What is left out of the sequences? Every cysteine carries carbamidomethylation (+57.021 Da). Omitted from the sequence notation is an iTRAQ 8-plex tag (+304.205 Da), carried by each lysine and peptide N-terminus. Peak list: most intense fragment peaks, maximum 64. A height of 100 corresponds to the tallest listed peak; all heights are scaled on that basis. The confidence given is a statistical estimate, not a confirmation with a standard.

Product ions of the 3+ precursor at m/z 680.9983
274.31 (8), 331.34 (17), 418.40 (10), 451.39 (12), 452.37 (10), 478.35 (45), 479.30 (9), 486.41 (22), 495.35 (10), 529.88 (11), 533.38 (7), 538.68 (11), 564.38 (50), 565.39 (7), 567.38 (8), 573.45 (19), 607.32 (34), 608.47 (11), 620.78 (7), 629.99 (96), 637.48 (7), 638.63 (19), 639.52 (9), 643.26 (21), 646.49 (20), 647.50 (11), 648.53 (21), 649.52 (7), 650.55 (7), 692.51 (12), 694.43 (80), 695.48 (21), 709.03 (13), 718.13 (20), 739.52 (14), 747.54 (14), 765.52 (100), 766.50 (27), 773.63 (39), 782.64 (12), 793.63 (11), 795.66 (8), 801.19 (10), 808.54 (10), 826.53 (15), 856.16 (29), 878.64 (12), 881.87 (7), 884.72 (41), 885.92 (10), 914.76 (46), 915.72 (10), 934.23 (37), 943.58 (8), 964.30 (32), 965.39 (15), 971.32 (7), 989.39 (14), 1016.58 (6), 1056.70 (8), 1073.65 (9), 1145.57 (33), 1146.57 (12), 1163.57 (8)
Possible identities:
1. M(ox)DATSYSSIASEFGVR: near certain
Mods: oxidation on M1; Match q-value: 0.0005; Observed mass: 2039.973 Da
Labelled peaks: 274.31 is y2+ | 331.34 is y3+ | 478.35 is y4+ | 479.30 is y4+ isotope | 567.38 is b2+ | 573.45 is b8-H2O++ | 607.32 is y5+ | 629.99 is b9-H2O++ | 694.43 is y6+ | 695.48 is y6+ isotope | 709.03 is b11-H2O++ | 718.13 is b11++ | 739.52 is b4+ | 765.52 is y7+ | 766.50 is y7+ isotope | 773.63 is b12-H2O++ | 782.64 is b12++ | 795.66 is y15++ | 808.54 is b5-H2O+ | 826.53 is b5+ | 856.16 is b13++ | 878.64 is y8+ | 884.72 is b14++ | 934.23 is b15++ | 1145.57 is b8-H2O+ | 1146.57 is b8-H2O+ isotope | 1163.57 is b8+

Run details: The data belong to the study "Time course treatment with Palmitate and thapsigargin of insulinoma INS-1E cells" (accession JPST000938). This sample is of Rattus rattus origin. Experimental condition: material: INS-1E insulinoma cells; strain: INS-1E. Enzyme: trypsin. The fragmentation method was CID, and the measurements were made on LTQ Orbitrap Velos. Low-resolution MS/MS; allow 0.5 m/z on fragment masses.